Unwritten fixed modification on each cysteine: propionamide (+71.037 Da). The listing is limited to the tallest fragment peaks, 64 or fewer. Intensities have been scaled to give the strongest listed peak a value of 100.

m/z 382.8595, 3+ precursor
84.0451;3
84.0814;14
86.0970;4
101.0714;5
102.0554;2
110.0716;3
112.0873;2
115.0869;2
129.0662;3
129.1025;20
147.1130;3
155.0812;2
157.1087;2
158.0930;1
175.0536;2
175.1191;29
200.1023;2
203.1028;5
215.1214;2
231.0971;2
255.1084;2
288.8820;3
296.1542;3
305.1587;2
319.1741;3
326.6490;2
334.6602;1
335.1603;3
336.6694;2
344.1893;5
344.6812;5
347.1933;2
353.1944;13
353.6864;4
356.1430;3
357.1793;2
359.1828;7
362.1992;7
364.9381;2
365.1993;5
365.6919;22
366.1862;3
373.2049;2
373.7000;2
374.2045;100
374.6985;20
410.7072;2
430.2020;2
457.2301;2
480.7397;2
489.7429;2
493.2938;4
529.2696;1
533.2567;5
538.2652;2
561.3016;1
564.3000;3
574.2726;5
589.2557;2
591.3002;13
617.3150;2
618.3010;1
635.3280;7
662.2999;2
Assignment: RYHEEKER
Certainty: 90%
Molecular formula: C48H75N17O16
Precursor error: -1.0 ppm
Cleavages seen: 3 of 7
Protein match: Splicing factor 3A subunit 3 (SF3A3, Q12874)
Residues: 10-17
Organism: Homo sapiens
Observed mass: 1145.557 Da
Residues whose order the peaks leave open: R1-H3, E5-E7
Matched peaks:
175.1191,y1
561.3016,y4
457.2301,b3
157.1087,y1-H2O
158.0930,y1-NH3
336.6694,y5-H2O 2+
84.0451,immonium E-H2O
84.0814,immonium K-NH3
102.0554,immonium E
110.0716,immonium H
112.0873,immonium R-NH3

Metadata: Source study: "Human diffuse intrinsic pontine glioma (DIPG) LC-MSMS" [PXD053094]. Source species: Homo sapiens. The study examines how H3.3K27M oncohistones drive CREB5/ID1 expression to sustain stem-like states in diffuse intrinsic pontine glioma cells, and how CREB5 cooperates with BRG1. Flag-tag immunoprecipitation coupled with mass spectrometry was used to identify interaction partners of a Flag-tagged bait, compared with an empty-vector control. The sample: material: anti-Flag immunoprecipitate from whole-cell lysate; extract: Flag affinity pull-down, SDS-PAGE gel bands. The digesting enzyme was trypsin. Fragment spectra were generated by HCD and measured on Q Exactive HF.